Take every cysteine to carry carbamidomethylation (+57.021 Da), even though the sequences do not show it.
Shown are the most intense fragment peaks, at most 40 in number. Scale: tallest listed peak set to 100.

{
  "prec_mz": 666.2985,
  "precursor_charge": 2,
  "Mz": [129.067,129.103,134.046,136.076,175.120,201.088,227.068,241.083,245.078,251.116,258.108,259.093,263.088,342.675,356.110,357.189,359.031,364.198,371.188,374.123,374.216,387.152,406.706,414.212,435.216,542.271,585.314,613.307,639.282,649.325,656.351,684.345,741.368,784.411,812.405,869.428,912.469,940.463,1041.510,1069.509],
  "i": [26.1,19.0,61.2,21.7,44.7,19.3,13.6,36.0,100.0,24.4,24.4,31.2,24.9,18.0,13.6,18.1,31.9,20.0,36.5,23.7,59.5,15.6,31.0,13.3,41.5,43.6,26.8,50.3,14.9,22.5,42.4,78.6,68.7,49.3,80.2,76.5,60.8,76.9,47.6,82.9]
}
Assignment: RDAAQAAGAGAEED, 99%
Modified residues: none; Precursor mass error: +5.6 ppm; Explained intensity: 81%; Backbone bonds with an ion: 10 of 13; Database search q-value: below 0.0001; From protein: T-complex protein 1 subunit theta (CCT8, Q94K05); Location: 536-549; Species: Arabidopsis thaliana; Observed mass: 1330.582 Da; Residues whose order the peaks leave open: R1-A4
Interpreted peaks: y1 134.046 | y2 263.088 | b4 414.212 | b5 542.271 | b6 613.307 | b7 684.345 | b7^2 342.675 | b8 741.368 | b8^2 371.188 | b9 812.405 | b9^2 406.706 | b10 869.428 | b10^2 435.216 | b11 940.463 | b12 1069.509 | y2-H2O 245.078 | y3-H2O 374.123 | a6 585.314 | a7 656.351 | a9 784.411 | a11 912.469 | a12 1041.510 | AG internal 129.067 | AE internal 201.088 | EE-H2O internal 241.083 | DAA internal 258.108 | EE internal 259.093 | GAEE internal 387.152

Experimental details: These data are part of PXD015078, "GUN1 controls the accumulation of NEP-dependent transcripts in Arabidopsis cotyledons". The sample originates from Arabidopsis thaliana. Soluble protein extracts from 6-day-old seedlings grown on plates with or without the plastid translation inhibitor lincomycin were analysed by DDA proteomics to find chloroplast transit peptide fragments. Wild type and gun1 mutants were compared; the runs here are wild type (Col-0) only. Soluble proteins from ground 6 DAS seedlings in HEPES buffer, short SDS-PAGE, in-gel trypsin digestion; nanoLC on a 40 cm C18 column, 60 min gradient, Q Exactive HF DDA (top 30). Peptides were generated by digestion with trypsin.